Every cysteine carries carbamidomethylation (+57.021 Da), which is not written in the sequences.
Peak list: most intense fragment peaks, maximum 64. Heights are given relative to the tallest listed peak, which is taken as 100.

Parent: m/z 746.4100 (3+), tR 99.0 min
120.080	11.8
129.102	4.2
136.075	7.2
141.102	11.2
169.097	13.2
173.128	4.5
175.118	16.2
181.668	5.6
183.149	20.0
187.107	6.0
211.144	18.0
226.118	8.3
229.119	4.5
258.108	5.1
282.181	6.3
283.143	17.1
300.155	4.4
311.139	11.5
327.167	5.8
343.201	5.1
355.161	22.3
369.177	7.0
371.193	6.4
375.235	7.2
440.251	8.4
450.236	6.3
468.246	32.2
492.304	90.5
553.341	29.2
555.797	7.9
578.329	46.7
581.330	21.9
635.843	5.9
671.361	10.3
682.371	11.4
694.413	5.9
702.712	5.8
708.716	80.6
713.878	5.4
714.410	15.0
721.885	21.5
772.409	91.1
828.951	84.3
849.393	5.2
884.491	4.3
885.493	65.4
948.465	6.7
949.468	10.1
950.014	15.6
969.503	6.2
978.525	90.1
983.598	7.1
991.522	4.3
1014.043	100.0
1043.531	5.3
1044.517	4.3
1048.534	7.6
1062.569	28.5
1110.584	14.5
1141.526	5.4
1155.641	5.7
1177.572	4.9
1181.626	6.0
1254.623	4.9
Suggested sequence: LPAGELITTADGDLRPIESIR (confident, 99%)
Mods: none
Monoisotopic mass: 2236.2063 Da
Share of listed intensity explained: 81%
Bond coverage: 15 of 20
Neutral mass: 2236.208 Da
Specificity: one end was not made by the enzyme
Explained peaks:
141.102  int. PA-CO
169.097  int. PA
175.118  y1
183.149  a2
211.144  b2
226.118  int. PAG
229.119  int. DL
258.108  int. AGE
282.181  b3
300.155  int. GEL
355.161  int. PAGE
371.193  int. AGEL
375.235  y3
440.251  a5
450.236  b5-H2O
468.246  b5
492.304  y8++
578.329  y10++
581.330  b6
635.843  y11++
671.361  y12++
694.413  b7
708.716  y20+++
714.410  y6
721.885  y13++
772.409  y14++
828.951  y15++
885.493  y16++
950.014  y17++
978.525  y18++
983.598  y8
1014.043  y19++
1062.569  y20++
1155.641  y10
1254.623  b13

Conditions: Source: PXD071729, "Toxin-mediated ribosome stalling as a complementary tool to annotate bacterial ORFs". The origin of the sample is Mycobacterium tuberculosis H37Rv. Cleavage enzyme: trypsin. Data were collected on Orbitrap Eclipse.